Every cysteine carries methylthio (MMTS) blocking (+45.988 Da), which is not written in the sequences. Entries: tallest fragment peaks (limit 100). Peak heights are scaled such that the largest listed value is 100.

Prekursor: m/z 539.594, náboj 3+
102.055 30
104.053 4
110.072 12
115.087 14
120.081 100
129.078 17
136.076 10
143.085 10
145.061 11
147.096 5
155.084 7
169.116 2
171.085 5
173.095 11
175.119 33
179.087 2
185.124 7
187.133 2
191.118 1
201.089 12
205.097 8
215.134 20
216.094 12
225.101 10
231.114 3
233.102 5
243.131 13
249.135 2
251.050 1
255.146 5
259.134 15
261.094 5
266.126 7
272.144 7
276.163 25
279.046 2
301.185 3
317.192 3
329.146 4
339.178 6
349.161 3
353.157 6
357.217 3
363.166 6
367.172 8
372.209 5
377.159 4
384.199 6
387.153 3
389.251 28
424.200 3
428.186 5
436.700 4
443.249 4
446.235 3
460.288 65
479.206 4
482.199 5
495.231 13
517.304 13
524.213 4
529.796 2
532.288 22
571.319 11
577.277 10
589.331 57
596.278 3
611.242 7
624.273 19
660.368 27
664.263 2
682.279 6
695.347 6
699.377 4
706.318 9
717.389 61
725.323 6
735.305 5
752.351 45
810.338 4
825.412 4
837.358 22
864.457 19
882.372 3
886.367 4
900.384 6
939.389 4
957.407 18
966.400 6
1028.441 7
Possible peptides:
* AASHQEEFGAEALTR: 0.99
Calculated monoisotopic mass: 1615.7590 Da
Bonds covered: 11 of 14
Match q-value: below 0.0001
Protein match: Hemoglobin subunit alpha-D (HBAD, P02001)
Neutral mass: 1615.760 Da
What each peak is: 175.119 y1; 276.163 y2; 389.251 y3; 460.288 y4; 589.331 y5; 660.368 y6; 717.389 y7; 864.457 y8; 367.172 b4; 495.231 b5; 624.273 b6; 377.159 b7^2; 900.384 b8; 957.407 b9; 479.206 b9^2; 1028.441 b10; 571.319 y5-H2O; 699.377 y7-H2O; 349.161 b4-H2O; 735.305 b7-H2O; 882.372 b8-H2O; 939.389 b9-H2O; 115.087 a2; 339.178 a4; 596.278 a6; 201.089 int(AE); 205.097 int(FG); 266.126 int(HQ); 329.146 int(GAEA); 353.157 int(SHQ); 387.153 int(QEE); 482.199 int(SHQE); 524.213 int(HQEE); 102.055 immonium E; 110.072 immonium H; 120.081 immonium F

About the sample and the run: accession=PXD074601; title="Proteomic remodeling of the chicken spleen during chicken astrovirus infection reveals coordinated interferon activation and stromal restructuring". The specimen is from Gallus gallus. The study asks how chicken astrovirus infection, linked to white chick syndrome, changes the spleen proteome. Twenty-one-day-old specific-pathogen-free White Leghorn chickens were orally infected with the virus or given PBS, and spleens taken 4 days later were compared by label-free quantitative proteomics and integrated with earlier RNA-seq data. Recorded for this sample: strain: specific-pathogen-free White Leghorn; material: spleen; time: 4 days post-infection. Digestion enzyme: trypsin. Mass spectrometer: Q Exactive.